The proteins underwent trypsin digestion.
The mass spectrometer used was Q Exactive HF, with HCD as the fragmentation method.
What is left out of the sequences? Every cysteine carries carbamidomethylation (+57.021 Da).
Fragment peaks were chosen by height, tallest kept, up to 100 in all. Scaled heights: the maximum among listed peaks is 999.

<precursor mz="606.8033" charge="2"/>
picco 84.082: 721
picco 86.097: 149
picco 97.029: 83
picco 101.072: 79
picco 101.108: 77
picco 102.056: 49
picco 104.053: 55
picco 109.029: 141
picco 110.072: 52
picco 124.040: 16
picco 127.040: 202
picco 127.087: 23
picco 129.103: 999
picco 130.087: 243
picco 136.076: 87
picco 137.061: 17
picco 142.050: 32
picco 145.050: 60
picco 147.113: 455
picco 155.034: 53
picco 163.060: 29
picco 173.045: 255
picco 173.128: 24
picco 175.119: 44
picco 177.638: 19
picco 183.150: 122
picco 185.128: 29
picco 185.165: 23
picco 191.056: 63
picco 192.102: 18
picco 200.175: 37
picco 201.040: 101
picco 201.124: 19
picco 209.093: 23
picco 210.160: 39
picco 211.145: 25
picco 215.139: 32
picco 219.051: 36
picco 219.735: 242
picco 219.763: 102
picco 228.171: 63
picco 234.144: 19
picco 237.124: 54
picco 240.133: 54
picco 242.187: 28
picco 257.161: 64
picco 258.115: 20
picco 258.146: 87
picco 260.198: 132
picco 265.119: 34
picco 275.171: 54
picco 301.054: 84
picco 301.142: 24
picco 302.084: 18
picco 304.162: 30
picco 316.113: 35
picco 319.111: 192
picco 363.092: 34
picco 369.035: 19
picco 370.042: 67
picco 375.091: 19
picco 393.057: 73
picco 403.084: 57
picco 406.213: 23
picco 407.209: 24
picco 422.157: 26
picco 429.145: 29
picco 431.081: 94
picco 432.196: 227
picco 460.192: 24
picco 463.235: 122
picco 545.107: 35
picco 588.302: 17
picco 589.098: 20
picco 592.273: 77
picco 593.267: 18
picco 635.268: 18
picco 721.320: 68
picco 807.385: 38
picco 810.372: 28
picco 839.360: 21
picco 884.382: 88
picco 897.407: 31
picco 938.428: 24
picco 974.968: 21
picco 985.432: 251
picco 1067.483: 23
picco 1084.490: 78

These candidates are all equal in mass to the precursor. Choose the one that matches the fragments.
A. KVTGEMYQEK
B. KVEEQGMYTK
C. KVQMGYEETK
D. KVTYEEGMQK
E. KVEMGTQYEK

Option D: KVTYEEGMQK.

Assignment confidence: almost certain, 99%
Marked peaks: 84.08 (immonium K-NH3); 101.07 (immonium Q); 101.11 (a1+); 102.06 (immonium E); 104.05 (immonium M); 129.10 (y1-H2O+); 130.09 (y1-NH3+); 136.08 (immonium Y); 147.11 (y1+); 200.18 (a2+); 210.16 (b2-H2O+); 211.15 (b2-NH3+); 228.17 (b2+); 257.16 (y2-H2O+); 258.15 (y2-NH3+); 275.17 (y2+); 316.11 (int. EEG); 406.21 (y3+); 422.16 (int. YEE); 463.24 (y4+); 592.27 (y5+); 721.32 (y6+); 807.39 (b7+); 884.38 (y7+); 938.43 (b8+); 985.43 (y8+); 1067.48 (y9-NH3+); 1084.49 (y9+)